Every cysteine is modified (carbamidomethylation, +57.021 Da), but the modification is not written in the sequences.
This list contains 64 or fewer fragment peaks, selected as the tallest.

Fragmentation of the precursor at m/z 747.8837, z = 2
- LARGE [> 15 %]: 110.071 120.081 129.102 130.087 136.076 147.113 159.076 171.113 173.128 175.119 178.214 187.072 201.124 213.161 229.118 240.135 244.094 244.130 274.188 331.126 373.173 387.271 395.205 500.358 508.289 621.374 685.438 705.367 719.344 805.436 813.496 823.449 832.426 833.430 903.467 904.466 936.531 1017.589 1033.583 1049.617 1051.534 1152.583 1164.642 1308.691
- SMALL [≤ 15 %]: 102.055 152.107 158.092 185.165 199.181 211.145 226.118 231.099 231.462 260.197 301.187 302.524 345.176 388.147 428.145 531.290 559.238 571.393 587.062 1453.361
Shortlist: {"DAGSDLIW[+15.9949]LIGYR": 0.99}
Chemical formula: C68H103N17O21
Calculated mass: 1493.7514 Da
Mass error: +0.9 ppm
Intensity explained: 40%
Cleavages seen: 10 of 12
Precursor neutral mass: 1493.753 Da
Residues whose order the peaks leave open: D1-A2, G11-Y12
Matched peaks:
m/z 136.076: Imm-Y
m/z 158.092: y1-17
m/z 159.076: a2
m/z 175.119: y1
m/z 187.072: b2
m/z 244.094: b3
m/z 331.126: b4
m/z 373.173: internal GSDL
m/z 395.205: y3
m/z 428.145: b5-18
m/z 508.289: y4
m/z 559.238: b6
m/z 621.374: y5
m/z 823.449: y6
m/z 936.531: y7
m/z 1049.617: y8
m/z 1164.642: y9
m/z 1308.691: y11

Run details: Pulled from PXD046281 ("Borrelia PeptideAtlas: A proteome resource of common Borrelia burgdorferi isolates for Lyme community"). The specimen is from Borreliella burgdorferi. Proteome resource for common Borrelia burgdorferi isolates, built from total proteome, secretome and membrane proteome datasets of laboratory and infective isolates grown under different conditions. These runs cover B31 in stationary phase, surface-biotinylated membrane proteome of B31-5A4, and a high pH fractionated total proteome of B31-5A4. Experimental condition: run type: fraction series; strain: B31-5A4; extract: total proteome, high pH reversed-phase fractionation; fraction: fraction 9.